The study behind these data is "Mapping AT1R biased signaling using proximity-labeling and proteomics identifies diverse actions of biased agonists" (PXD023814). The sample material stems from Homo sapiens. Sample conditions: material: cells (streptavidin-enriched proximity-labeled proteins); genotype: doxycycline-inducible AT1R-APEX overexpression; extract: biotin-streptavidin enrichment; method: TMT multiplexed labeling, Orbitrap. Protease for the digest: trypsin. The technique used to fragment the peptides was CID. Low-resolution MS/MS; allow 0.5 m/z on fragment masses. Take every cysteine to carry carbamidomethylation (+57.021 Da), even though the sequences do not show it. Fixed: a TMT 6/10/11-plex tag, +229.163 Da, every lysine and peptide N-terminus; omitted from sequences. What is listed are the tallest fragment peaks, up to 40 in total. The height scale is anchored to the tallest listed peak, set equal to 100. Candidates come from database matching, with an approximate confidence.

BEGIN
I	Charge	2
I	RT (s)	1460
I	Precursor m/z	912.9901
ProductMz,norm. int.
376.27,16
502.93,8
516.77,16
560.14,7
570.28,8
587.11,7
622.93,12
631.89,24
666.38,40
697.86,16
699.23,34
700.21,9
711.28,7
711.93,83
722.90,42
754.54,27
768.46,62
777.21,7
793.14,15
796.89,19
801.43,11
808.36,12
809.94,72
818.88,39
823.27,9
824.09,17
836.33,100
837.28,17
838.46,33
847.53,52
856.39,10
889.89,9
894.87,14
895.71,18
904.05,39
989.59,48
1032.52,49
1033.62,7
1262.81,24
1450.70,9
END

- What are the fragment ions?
  793.14 → y7
989.59 → y9 +PV
570.28 → b3 +LQV
699.23 → b4 +E
836.33 → b5 +H
1032.52 → b7 +PV
516.77 → b7^2
1262.81 → b9 +TE
631.89 → b9^2
711.93 → b10^2 +C
768.46 → b11^2 +I
818.88 → b12^2 +T
847.53 → b13^2 +G
808.36 → a5
904.05 → p-H2O^2
700.21 → b4 M+1
837.28 → b5 M+1
1033.62 → b7 M+1

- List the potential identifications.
  LQVEHPVTECITGL
Posterior probability: 99%

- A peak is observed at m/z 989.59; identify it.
  m/z 989.59: y9, the last 9 residues (PVTECITGL), charge 1+.

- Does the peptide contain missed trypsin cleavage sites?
  None present.

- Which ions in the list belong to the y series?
  y7 and y9.

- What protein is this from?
  Propionyl-CoA carboxylase alpha chain, mitochondrial (PCCA, P05165), residues 354 to 367.